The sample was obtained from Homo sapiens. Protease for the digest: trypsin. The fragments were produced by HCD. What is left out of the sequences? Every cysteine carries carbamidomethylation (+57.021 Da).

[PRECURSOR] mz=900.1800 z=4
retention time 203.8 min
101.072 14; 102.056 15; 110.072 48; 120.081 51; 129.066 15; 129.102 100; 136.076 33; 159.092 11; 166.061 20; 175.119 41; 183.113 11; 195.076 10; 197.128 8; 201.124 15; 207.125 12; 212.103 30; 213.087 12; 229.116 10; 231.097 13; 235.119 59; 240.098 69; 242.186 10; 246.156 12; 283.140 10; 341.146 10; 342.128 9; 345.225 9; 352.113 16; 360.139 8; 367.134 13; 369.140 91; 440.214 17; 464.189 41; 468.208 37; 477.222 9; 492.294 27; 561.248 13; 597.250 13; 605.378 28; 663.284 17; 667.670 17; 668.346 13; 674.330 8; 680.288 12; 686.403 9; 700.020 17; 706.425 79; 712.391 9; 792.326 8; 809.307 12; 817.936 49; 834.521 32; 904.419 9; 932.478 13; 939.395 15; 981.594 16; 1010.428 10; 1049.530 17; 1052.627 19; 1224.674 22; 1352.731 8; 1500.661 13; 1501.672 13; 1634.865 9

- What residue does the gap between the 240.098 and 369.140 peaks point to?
  The gap comes to 129.042. The residue that fits is glutamate (E), residue mass 129.043.

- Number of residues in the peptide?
  31 residues long.

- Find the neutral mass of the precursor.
  Taking the proton mass 1.00728 off the m/z and then multiplying by 4 gives 3596.691 Da.

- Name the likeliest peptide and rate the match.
  [Gln->pyro-Glu]-QQEVETELKMWDPHNDPNAQGDAFKTLFVAR
Confidence: 99%

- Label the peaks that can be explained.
  101.07 → Imm-Q
102.06 → Imm-E
110.07 → Imm-H
120.08 → Imm-F
159.09 → Imm-W
175.12 → y1
207.13 → internal PH-CO
212.10 → a2
213.09 → internal DP
231.10 → internal ET
235.12 → internal PH
240.10 → b2
242.19 → internal LK
246.16 → y2
283.14 → internal PNA
341.15 → a3
342.13 → internal ETE-H2O
345.23 → y3
352.11 → b3-NH3
360.14 → internal ETE
367.13 → internal HND
369.14 → b3
440.21 → a4
464.19 → internal DPHN
468.21 → b4
492.29 → y4
561.25 → internal KMWD
597.25 → b5
605.38 → y5
667.67 → y18^3+
680.29 → b6-H2O
700.02 → y19^3+
706.43 → y6
712.39 → y13^2+
817.94 → y15^2+
834.52 → y7
932.48 → y17^2+
981.59 → y8
1049.53 → y19^2+
1052.63 → y9
1224.67 → y11
1352.73 → y12
1500.66 → b12
1501.67 → b12 13C
1634.87 → y15

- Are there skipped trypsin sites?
  Number missed: 2, directly after K9 and K25.

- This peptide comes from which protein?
  U1 small nuclear ribonucleoprotein 70 kDa (SNRNP70, P08621), residues 79 to 109.

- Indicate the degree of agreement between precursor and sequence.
  From the calculated m/z, 900.1821, an error of -2.4 ppm follows.

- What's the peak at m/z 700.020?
  m/z 700.020 is identified as y19^3+, representing the last 19 residues (PHNDPNAQGDAFKTLFVAR), charge 3+.